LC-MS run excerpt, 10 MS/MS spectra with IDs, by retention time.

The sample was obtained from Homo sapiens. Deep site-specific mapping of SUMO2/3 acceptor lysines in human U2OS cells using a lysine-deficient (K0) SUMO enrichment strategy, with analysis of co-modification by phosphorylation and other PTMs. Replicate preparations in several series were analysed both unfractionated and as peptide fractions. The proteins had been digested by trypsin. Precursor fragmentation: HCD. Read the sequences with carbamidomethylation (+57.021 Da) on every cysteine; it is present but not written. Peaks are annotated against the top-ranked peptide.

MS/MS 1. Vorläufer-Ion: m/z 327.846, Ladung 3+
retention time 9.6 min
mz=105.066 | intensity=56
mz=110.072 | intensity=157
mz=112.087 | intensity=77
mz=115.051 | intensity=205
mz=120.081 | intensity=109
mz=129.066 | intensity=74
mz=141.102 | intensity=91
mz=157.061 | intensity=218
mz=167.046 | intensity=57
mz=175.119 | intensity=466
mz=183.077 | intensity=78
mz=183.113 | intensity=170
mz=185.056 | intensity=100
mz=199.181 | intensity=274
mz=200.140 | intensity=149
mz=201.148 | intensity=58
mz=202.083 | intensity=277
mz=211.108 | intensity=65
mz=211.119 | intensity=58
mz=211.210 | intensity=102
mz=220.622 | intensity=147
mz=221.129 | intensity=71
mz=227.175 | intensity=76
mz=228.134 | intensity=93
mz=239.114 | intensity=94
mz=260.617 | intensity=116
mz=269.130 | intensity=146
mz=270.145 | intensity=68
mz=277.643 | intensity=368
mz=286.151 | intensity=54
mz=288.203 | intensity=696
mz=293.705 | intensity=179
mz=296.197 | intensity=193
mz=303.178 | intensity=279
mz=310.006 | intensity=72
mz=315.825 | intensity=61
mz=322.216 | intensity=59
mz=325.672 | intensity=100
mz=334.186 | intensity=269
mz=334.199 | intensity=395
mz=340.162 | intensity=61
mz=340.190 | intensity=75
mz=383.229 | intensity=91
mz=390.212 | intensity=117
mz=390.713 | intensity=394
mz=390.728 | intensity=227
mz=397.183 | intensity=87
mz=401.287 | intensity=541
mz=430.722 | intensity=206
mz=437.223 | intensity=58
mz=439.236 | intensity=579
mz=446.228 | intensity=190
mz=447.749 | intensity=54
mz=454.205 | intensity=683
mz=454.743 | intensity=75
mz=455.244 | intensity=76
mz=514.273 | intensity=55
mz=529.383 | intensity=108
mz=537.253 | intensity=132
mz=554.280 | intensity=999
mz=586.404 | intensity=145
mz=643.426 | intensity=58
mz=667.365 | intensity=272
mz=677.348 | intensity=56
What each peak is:
- y(1) +R, 175.119
- y(2) +Q, 303.178
- y(3)(2+) +H, 220.622
- y(4) +N, 554.280
- y(4)(2+), 277.643
- y(5) +I, 667.365
- y(5)(2+), 334.186
- y(6)(2+) +L, 390.728
- y(7)(2+) +N, 447.749
- b(2) +SN, 202.083
- y(2)-NH3, 286.151
- y(4)-NH3, 537.253
- y(4)-NH3(2+), 269.130
- y(5)-NH3(2+), 325.672
- y(7)-NH3(2+), 439.236
- b(2)-NH3, 185.056
- imm. H, 110.072
- imm. R-NH3, 112.087
Suggested sequence: SNLINHQR - confident
Mods: none | Calculated mass: 980.5152 Da

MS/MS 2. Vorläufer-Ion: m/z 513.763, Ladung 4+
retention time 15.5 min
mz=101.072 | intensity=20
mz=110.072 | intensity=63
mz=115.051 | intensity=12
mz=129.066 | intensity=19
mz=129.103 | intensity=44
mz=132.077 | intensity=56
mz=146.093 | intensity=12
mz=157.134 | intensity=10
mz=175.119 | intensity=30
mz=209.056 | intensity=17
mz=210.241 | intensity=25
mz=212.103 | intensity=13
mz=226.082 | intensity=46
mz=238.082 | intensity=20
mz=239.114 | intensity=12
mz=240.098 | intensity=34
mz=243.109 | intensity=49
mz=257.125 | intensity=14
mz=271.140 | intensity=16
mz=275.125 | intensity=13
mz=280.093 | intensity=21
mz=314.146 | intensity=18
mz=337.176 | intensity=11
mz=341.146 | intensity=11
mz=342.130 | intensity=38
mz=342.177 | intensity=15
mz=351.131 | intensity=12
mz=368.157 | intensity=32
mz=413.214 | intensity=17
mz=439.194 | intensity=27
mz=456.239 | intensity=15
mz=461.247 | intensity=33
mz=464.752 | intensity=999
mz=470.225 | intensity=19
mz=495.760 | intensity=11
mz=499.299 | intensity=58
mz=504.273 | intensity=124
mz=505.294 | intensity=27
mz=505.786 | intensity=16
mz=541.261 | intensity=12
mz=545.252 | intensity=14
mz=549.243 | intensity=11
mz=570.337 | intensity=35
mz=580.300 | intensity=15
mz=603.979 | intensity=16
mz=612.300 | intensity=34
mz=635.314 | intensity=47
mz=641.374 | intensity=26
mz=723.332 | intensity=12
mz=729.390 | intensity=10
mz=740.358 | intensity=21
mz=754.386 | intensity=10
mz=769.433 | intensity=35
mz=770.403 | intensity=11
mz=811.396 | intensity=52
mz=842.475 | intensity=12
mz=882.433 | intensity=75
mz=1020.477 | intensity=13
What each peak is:
- y(1) +R, 175.119
- y(8)(2+), 464.752
- y(11)(2+) +PED, 635.314
- y(14)(2+) +AAK, 770.403
- y(16)(3+) +AQ, 580.300
- y(17)(3+) +A, 603.979
- b(2) +NQ, 243.109
- b(3) +A, 314.146
- y(8)-NH3(2+), 456.239
- b(2)-NH3, 226.082
- b(4)-NH3, 368.157
- int QAA, 271.140
- int PED, 342.130
- int AAQA, 342.177
- int KPED, 470.225
- imm. Q, 101.072
Suggested sequence: NQAAQAAKPEDPRSQGVER - fairly confident
Mods: none | Calculated mass: 2051.0144 Da | Protein's organism: Homo sapiens
Further peaks fit a co-eluting peptide: QQQAAPNLR, charge 2, m/z 513.28; its peaks: b(2) 257.125, y(4) 499.299, y(5) 570.337, y(6) 641.374, y(7) 769.433

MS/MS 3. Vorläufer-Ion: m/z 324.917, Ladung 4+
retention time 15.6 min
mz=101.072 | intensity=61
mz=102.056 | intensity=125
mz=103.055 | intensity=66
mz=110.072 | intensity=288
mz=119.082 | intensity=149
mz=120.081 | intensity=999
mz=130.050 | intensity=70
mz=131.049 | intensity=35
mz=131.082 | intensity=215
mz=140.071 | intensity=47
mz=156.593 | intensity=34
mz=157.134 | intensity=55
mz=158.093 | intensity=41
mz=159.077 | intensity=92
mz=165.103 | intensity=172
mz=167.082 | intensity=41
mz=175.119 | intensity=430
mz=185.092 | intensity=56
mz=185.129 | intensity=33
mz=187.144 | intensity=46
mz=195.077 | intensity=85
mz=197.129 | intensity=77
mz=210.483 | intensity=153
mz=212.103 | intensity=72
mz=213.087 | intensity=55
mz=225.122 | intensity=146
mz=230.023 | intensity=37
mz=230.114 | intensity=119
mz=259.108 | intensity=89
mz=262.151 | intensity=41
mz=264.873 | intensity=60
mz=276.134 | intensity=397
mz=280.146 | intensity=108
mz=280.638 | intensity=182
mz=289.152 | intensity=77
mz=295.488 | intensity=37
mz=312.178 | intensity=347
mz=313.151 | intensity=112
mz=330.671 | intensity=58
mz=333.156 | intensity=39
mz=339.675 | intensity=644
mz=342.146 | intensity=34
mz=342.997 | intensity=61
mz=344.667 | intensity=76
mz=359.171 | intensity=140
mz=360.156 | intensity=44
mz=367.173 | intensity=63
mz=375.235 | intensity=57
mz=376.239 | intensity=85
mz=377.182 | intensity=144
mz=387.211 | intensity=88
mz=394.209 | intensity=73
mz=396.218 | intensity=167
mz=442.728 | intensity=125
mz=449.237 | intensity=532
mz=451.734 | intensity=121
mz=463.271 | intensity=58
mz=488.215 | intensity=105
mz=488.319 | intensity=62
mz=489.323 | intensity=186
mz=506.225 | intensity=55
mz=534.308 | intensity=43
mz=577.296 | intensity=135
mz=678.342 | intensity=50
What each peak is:
- y(1) +R, 175.119
- y(2) +H, 312.178
- y(2)(2+), 156.593
- y(3) +H, 449.237
- y(3)(2+), 225.122
- y(4) +Q, 577.296
- y(4)(2+), 289.152
- y(5) +T, 678.342
- y(5)(2+), 339.675
- y(6)(2+) +L, 396.218
- b(2) +FQ, 276.134
- b(3) +T, 377.182
- b(4) +E, 506.225
- y(1)-NH3, 158.093
- y(4)-NH3(2+), 280.638
- y(5)-H2O(2+), 330.671
- y(6)-H2O(2+), 387.211
- y(7)-H2O(2+), 451.734
- b(2)-NH3, 259.108
- b(3)-H2O, 359.171
- b(3)-NH3, 360.156
- b(4)-H2O, 488.215
- int QT-H2O, 212.103
- int QT, 230.114
- int TQH, 367.173
- imm. Q, 101.072
- imm. E, 102.056
- imm. H, 110.072
- imm. F, 120.081
Suggested sequence: FQTELTQHHR - confident
Mods: none | Calculated mass: 1295.6371 Da | Protein's organism: Homo sapiens

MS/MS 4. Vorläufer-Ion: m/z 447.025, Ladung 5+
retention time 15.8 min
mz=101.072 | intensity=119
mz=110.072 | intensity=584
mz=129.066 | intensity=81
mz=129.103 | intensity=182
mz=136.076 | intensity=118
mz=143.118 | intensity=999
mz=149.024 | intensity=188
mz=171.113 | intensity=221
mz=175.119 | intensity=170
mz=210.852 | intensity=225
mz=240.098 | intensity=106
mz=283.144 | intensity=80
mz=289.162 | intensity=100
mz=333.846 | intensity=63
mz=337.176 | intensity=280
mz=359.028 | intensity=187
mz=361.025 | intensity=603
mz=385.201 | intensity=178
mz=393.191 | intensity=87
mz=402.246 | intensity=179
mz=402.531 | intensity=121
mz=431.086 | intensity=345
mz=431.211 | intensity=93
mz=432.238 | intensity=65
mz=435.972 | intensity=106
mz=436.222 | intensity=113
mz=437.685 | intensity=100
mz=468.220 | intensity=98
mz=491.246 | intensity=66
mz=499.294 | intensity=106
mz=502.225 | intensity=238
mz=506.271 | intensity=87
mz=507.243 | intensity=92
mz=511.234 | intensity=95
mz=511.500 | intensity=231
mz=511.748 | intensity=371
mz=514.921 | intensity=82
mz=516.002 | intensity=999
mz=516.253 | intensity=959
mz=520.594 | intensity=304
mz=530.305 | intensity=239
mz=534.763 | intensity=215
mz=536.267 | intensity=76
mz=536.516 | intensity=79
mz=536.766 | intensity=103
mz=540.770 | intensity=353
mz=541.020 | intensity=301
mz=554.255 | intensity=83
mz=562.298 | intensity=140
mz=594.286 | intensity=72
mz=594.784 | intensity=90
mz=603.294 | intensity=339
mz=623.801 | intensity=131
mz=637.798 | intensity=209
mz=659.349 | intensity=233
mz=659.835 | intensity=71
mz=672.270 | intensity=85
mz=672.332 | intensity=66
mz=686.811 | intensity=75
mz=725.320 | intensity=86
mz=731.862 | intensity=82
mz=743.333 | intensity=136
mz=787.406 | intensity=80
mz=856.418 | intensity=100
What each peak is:
- y(1) +R, 175.119
- y(2) +N, 289.162
- y(3) +L, 402.246
- y(4) +Q, 530.305
- y(5) +E, 659.349
- y(6) +Q, 787.406
- y(8)(2+) +GH, 491.246
- y(9)(2+) +S, 534.763
- y(10)(2+) +H, 603.294
- y(10)(3+), 402.531
- y(11)(2+) +L, 659.835
- y(13)(2+) +GS, 731.862
- y(14)(3+) +P, 520.594
- b(2) +AV, 171.113
- b(6), 672.332
- y(10)-H2O(2+), 594.286
- y(10)-NH3(2+), 594.784
- a(2), 143.118
- int SREE, 502.225
- imm. Q, 101.072
- imm. H, 110.072
Suggested sequence: AVSREEPGSLHSGHQEQLNR - confident
Mods: none | Calculated mass: 2230.0839 Da | Protein's organism: Homo sapiens

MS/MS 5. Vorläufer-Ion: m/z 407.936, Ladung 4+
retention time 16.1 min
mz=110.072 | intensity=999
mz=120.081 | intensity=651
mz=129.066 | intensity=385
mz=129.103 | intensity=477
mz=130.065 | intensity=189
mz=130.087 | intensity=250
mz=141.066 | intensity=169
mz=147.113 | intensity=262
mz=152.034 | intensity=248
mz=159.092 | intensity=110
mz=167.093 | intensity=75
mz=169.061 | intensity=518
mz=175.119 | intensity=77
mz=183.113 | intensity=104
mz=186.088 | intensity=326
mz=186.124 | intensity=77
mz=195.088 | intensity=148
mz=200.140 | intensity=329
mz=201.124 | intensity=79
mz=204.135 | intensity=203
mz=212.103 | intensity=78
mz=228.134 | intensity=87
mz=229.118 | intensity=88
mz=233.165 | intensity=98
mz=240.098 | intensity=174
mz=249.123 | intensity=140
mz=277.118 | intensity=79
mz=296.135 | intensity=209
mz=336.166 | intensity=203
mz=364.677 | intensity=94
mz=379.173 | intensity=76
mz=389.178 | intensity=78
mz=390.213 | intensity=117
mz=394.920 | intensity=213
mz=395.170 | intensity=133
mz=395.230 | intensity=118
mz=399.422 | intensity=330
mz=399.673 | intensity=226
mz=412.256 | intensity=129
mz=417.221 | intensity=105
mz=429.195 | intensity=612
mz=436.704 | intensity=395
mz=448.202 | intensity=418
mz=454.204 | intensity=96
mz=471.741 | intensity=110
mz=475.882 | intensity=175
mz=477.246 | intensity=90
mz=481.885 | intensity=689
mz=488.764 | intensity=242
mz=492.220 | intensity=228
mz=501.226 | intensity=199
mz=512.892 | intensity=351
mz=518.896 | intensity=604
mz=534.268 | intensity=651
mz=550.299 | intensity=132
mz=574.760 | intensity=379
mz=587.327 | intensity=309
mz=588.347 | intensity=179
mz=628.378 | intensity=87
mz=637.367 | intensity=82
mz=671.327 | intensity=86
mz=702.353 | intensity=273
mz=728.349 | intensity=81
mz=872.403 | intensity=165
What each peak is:
- y(1) +K, 147.113
- y(2) +G, 204.135
- y(3) +W, 390.213
- y(4) +S, 477.246
- y(5) +G, 534.268
- y(6) +H, 671.327
- y(6)(2+), 336.166
- y(7) +G, 728.349
- y(7)(2+), 364.677
- y(9) +GS, 872.403
- y(9)(2+), 436.704
- y(10)(2+) +E, 501.226
- y(11)(2+) +F, 574.760
- y(12)(3+) +H, 429.195
- y(13)(3+) +G, 448.202
- y(14)(3+) +T, 481.885
- b(2) +GQ, 186.088
- y(1)-H2O, 129.103
- y(1)-NH3, 130.087
- y(2)-H2O, 186.124
- y(10)-H2O(2+), 492.220
- b(2)-NH3, 169.061
- int GH-CO, 167.093
- int GH, 195.088
- int FE-CO, 249.123
- int FE, 277.118
- int TGH, 296.135
- imm. H, 110.072
- imm. F, 120.081
- imm. W, 159.092
Suggested sequence: GQTGHFEGSGHGSWGK - confident
Mods: none | Calculated mass: 1627.7128 Da | Protein's organism: Homo sapiens

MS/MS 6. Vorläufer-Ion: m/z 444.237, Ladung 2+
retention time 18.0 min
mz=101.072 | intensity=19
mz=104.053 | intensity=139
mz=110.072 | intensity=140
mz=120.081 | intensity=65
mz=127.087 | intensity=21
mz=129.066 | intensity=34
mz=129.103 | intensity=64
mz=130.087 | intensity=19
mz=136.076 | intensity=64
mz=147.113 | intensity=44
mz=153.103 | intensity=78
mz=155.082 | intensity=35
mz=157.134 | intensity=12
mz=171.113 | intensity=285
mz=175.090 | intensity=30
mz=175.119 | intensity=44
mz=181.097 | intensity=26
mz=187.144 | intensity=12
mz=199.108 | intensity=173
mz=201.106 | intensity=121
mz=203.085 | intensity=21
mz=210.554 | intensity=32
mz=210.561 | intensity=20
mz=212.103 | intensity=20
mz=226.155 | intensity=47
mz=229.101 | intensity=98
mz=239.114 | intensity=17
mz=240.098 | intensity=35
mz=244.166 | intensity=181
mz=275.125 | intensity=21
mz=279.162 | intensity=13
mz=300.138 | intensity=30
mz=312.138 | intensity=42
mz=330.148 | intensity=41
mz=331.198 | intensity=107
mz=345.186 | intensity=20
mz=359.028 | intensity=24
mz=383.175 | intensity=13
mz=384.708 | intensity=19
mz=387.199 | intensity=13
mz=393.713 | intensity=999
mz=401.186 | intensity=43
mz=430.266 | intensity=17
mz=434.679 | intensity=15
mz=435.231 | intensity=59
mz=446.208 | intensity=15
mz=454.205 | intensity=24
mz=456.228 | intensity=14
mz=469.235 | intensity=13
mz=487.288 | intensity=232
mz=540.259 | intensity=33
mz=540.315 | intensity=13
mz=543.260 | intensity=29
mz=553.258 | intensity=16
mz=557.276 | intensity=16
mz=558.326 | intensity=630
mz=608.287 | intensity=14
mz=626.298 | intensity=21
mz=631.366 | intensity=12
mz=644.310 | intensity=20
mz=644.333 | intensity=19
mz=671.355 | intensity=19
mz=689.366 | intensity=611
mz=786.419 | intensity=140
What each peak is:
- y(1) +K, 147.113
- y(2) +P, 244.166
- y(3) +S, 331.198
- y(4) +V, 430.266
- y(5) +G, 487.288
- y(6) +A, 558.326
- y(7) +M, 689.366
- y(7)(2+), 345.186
- y(8) +P, 786.419
- y(8)(2+), 393.713
- b(2) +TP, 199.108
- b(3) +M, 330.148
- b(4) +A, 401.186
- b(6) +GV, 557.276
- b(7) +S, 644.310
- y(1)-H2O, 129.103
- y(1)-NH3, 130.087
- y(2)-H2O, 226.155
- y(6)-H2O, 540.315
- y(7)-H2O, 671.355
- y(8)-H2O(2+), 384.708
- b(2)-H2O, 181.097
- b(3)-H2O, 312.138
- b(4)-H2O, 383.175
- b(7)-H2O, 626.298
- a(2), 171.113
- parent-H2O(2+), 435.231
- int AG-CO, 101.072
- int AG, 129.066
- int MA-CO, 175.090
- int PM-CO, 201.106
- int MA, 203.085
- int PM, 229.101
- int PMA, 300.138
- int PMAGV, 456.228
- int PMAGVS, 543.260
- imm. M, 104.053
Suggested sequence: TPMAGVSPK - confident
Mods: none | Calculated mass: 886.4582 Da

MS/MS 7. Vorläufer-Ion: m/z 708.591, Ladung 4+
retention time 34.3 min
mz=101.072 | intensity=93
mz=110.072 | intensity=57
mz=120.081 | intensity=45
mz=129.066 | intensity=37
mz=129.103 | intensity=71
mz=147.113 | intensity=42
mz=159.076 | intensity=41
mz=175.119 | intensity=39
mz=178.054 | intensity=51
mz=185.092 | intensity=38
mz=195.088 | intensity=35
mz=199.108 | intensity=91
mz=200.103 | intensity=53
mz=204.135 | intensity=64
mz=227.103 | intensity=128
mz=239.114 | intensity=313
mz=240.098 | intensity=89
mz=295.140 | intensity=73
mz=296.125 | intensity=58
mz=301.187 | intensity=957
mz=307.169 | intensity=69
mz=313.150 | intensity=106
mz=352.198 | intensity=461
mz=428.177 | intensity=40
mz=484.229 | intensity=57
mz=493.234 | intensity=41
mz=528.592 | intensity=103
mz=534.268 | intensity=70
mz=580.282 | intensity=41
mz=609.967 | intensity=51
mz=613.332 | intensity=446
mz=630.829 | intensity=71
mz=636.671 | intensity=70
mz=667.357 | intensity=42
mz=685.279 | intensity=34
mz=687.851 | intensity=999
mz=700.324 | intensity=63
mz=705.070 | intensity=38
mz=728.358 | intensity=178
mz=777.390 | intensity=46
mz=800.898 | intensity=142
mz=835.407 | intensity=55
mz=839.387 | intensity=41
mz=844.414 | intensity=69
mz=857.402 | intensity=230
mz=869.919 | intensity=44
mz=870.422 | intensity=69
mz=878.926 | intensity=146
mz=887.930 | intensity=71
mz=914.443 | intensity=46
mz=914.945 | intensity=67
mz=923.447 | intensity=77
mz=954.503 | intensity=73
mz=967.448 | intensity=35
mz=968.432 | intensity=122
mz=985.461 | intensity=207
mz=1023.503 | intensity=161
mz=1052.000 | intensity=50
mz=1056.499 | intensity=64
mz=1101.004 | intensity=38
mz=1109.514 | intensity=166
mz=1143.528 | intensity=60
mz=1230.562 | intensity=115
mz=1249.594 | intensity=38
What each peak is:
- y(1) +K, 147.113
- y(2) +G, 204.135
- y(3) +P, 301.187
- y(6) +PSQ, 613.332
- y(6)(2+), 307.169
- y(7) +D, 728.358
- y(8) +E, 857.402
- y(9) +Q, 985.461
- y(9)(2+), 493.234
- y(10) +A, 1056.499
- y(11) +S, 1143.528
- y(12) +S, 1230.562
- b(2) +TH, 239.114
- b(3) +L, 352.198
- b(6) +PFA, 667.357
- b(12)(2+), 630.829
- b(13)(2+) +N, 687.851
- b(15)(2+) +PE, 800.898
- b(15)(3+), 534.268
- b(16)(2+) +S, 844.414
- b(17)(2+) +S, 887.930
- b(18)(2+) +A, 923.447
- b(20)(2+) +QE, 1052.000
- b(21)(2+) +D, 1109.514
- y(1)-H2O, 129.103
- y(8)-H2O, 839.387
- y(9)-H2O, 967.448
- y(9)-NH3, 968.432
- y(9)-H2O(2+), 484.229
- b(16)-H2O(2+), 835.407
- b(17)-H2O(2+), 878.926
- b(18)-H2O(2+), 914.443
- b(21)-NH3(2+), 1101.004
- int AG, 129.066
- int SA, 159.076
- int PS, 185.092
- int EP-CO, 199.108
- int AQ, 200.103
- int EP, 227.103
- int PSQ-H2O, 295.140
- int PSQ, 313.150
- int NPES, 428.177
- imm. Q, 101.072
- imm. H, 110.072
- imm. F, 120.081
- b(18)-H2O(2+) M+1, 914.945
Suggested sequence: THLPFAGPREPGNPESSAQEDPSQPGK picked at isotope +1 - fairly confident
Mods: none | Calculated mass: 2829.3318 Da | Protein's organism: Homo sapiens

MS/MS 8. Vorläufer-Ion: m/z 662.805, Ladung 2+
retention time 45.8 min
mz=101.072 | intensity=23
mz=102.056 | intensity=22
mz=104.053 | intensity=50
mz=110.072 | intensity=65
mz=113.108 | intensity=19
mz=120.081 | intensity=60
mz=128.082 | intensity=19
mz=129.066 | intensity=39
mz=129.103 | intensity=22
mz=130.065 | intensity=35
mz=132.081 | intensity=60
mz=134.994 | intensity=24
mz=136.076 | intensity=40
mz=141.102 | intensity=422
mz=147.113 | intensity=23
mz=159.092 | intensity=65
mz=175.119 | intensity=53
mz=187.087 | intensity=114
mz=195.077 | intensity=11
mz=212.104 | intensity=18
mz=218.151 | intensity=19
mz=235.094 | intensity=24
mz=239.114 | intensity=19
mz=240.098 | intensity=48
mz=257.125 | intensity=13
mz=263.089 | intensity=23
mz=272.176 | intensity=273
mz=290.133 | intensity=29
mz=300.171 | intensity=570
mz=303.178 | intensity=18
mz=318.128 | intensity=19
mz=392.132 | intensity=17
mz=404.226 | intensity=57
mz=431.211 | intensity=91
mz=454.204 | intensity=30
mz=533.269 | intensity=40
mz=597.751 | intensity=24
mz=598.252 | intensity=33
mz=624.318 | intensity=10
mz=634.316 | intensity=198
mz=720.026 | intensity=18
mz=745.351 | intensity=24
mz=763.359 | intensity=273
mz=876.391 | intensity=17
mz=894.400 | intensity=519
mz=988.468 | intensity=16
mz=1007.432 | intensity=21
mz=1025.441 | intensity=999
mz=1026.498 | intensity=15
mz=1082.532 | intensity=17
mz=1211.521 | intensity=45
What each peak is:
- y(1) +R, 175.119
- y(2) +Q, 303.178
- y(3) +T, 404.226
- y(4) +E, 533.269
- y(5) +T, 634.316
- y(6) +E, 763.359
- y(7) +M, 894.400
- y(8) +M, 1025.441
- y(9) +W, 1211.521
- b(2) +LW, 300.171
- b(3) +M, 431.211
- y(6)-H2O, 745.351
- y(7)-H2O, 876.391
- y(8)-H2O, 1007.432
- y(9)-NH3(2+), 597.751
- a(2), 272.176
- int MM-CO, 235.094
- int MM, 263.089
- int WM-CO, 290.133
- int WM, 318.128
- int MME, 392.132
- imm. Q, 101.072
- imm. E, 102.056
- imm. M, 104.053
- imm. W, 159.092
- y(9)-NH3(2+) M+1, 598.252
Suggested sequence: LWMMETETQR - confident
Mods: none | Calculated mass: 1323.5951 Da | Protein's organism: Homo sapiens

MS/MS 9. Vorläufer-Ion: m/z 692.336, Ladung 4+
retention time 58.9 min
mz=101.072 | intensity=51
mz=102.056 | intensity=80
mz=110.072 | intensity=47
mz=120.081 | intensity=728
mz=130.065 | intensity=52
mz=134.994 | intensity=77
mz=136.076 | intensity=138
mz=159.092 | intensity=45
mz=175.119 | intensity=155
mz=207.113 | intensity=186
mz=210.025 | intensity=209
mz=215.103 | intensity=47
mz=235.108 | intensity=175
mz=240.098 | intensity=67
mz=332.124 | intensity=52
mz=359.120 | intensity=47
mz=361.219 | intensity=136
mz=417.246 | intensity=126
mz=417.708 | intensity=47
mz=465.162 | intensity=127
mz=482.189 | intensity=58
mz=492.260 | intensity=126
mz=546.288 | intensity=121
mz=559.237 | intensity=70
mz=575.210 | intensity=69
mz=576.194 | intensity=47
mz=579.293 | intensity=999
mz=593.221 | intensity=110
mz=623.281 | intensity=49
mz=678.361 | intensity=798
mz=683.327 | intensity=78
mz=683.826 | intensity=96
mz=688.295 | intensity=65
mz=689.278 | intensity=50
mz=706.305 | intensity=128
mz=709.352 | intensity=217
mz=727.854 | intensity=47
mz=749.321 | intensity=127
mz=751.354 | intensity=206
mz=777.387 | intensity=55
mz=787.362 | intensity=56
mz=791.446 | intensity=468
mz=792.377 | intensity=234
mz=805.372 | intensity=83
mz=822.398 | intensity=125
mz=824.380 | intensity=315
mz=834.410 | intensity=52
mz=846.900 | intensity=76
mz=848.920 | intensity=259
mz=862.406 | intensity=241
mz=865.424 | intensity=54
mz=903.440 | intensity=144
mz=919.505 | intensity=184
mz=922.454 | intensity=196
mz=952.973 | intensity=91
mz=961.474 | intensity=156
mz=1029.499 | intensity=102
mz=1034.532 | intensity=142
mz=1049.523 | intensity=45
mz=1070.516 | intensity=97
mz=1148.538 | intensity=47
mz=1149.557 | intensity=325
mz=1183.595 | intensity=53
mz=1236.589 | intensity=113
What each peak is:
- y(1) +R, 175.119
- y(3) +LE, 417.246
- y(4) +E, 546.288
- y(5) +Y, 709.352
- y(6) +D, 824.380
- y(8) +FV, 1070.516
- y(9) +I, 1183.595
- y(13)(2+), 846.900
- y(14)(2+) +I, 903.440
- y(15)(2+) +V, 952.973
- b(2) +AY, 235.108
- b(7), 749.321
- b(8) +L, 862.406
- b(9) +V, 961.474
- b(13)(2+), 727.854
- b(14)(2+) +E, 792.377
- b(15)(2+) +I, 848.920
- b(16)(2+) +F, 922.454
- b(18)(2+) +VD, 1029.499
- a(2), 207.113
- a(8), 834.410
- int VD, 215.103
- int DADG, 359.120
- imm. Q, 101.072
- imm. E, 102.056
- imm. H, 110.072
- imm. F, 120.081
- imm. Y, 136.076
Suggested sequence: AYRDADGLVIDQHEIFVDYELER - fairly confident
Mods: none | Calculated mass: 2765.3297 Da | Protein's organism: Homo sapiens

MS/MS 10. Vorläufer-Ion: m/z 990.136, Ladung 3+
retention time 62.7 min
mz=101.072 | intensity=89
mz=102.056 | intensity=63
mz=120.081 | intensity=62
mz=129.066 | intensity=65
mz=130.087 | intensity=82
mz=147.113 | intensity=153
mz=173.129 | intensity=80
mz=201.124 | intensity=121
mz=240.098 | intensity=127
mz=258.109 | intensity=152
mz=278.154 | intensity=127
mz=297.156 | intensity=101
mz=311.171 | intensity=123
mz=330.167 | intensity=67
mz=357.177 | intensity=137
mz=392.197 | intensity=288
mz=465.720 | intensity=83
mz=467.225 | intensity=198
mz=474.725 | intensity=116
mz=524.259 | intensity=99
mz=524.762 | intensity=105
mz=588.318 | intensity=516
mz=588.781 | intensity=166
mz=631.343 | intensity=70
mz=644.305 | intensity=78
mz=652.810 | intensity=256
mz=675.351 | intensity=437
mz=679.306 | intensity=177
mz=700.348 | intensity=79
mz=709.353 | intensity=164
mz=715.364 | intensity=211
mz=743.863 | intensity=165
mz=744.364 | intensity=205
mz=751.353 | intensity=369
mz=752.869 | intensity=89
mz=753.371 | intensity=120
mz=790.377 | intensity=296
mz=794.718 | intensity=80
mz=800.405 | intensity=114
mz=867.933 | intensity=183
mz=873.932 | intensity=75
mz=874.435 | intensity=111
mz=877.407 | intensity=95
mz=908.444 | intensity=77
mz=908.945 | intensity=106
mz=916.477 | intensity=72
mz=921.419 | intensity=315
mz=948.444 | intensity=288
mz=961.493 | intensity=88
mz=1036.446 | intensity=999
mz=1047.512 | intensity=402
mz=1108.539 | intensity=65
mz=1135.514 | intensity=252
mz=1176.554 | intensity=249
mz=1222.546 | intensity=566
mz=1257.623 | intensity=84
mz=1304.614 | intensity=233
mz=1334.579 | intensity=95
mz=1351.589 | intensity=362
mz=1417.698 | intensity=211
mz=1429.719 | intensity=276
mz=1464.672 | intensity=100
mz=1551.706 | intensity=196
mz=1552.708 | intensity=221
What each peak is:
- y(1) +K, 147.113
- y(2) +M, 278.154
- y(3) +N, 392.197
- y(5) +PV, 588.318
- y(6) +S, 675.351
- y(7) +D, 790.377
- y(8) +M, 921.419
- y(9) +D, 1036.446
- y(10) +V, 1135.514
- y(11) +S, 1222.546
- y(12) +E, 1351.589
- y(13) +L, 1464.672
- y(14) +S, 1551.706
- b(2) +SI, 201.124
- b(4) +HE, 467.225
- b(6) +PD, 679.306
- b(8) +PT, 877.407
- b(9) +A, 948.444
- b(9)(2+), 474.725
- b(10) +V, 1047.512
- b(10)(2+), 524.259
- b(11) +E, 1176.554
- b(11)(2+), 588.781
- b(12) +Q, 1304.614
- b(12)(2+), 652.810
- b(13) +I, 1417.698
- b(13)(2+), 709.353
- b(14)(2+) +S, 752.869
- b(16)(2+) +LE, 873.932
- y(1)-NH3, 130.087
- b(9)-H2O(2+), 465.720
- b(13)-H2O(2+), 700.348
- b(14)-H2O(2+), 743.863
- b(15)-H2O(2+), 800.405
- b(17)-H2O(2+), 908.444
- a(2), 173.129
- int EQ-H2O, 240.098
- int EQ, 258.109
- int PVN, 311.171
- int SLE, 330.167
- int VEQ, 357.177
- imm. Q, 101.072
- imm. E, 102.056
- b(10)(2+) M+1, 524.762
- b(14)-H2O(2+) M+1, 744.364
- b(14)(2+) M+1, 753.371
- b(16)(2+) M+1, 874.435
- b(17)-H2O(2+) M+1, 908.945
- y(14) M+1, 1552.708
Suggested sequence: SIHEPDPTAVEQISLESVDMDSPVNMK - confident
Mods: none | Calculated mass: 2967.3842 Da | Protein's organism: Homo sapiens